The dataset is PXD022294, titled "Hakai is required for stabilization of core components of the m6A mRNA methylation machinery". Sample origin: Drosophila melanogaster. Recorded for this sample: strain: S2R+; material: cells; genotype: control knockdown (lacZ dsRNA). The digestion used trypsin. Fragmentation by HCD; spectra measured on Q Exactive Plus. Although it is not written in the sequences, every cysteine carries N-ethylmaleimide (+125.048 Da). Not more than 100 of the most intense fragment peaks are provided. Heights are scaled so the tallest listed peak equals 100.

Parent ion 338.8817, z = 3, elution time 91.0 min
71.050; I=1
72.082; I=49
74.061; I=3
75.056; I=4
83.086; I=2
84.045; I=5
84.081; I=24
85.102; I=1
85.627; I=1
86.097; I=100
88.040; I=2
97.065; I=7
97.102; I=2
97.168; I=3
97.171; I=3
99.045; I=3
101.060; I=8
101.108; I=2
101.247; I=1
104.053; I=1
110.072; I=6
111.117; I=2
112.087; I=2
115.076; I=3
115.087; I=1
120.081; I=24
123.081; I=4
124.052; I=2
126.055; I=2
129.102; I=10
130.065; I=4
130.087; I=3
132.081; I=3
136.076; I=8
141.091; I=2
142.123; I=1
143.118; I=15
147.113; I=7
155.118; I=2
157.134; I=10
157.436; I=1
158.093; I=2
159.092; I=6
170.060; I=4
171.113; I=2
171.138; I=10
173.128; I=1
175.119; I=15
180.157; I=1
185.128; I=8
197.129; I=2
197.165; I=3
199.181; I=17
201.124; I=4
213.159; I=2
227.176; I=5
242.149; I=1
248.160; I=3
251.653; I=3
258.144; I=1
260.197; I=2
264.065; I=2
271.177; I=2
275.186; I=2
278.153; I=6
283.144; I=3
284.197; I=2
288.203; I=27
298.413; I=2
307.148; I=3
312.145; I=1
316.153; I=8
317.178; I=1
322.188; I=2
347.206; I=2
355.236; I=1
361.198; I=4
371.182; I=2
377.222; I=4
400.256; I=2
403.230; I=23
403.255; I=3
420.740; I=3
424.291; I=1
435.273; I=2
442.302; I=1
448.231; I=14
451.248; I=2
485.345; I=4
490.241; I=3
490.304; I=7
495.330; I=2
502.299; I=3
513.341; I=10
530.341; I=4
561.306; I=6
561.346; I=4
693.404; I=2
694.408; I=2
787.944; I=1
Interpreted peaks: 175.119 = y1+, 288.203 = y2+, 403.230 = y3+, 502.299 = y4+, 251.653 = y4++, 442.302 = b4+, 513.341 = b5+, 158.093 = y1-NH3+, 271.177 = y2-NH3+, 424.291 = b4-H2O+, 495.330 = b5-H2O+, 101.108 = a1+, 485.345 = a5+, 143.118 = internal AV-CO, 171.113 = internal AV, 173.128 = internal LS-CO, 199.181 = internal IL-CO, 201.124 = internal LS, 227.176 = internal IL, 258.144 = internal SAV, 72.082 = immonium V, 84.081 = immonium K-NH3, 86.097 = immonium L/I, 88.040 = immonium D, 112.087 = immonium R-NH3
Peptide: KILSAVDLR
Confidence: 0.98
Not ruled out: none
Modified residues: none
Calculated mass: 1013.6233 Da
Cleavages seen: 5 of 8
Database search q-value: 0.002
Protein: Metastasis-associated protein MTA3 (MTA1-like, A0A0B4KG70)
Residues: 840-848
Precursor neutral mass: 1013.623 Da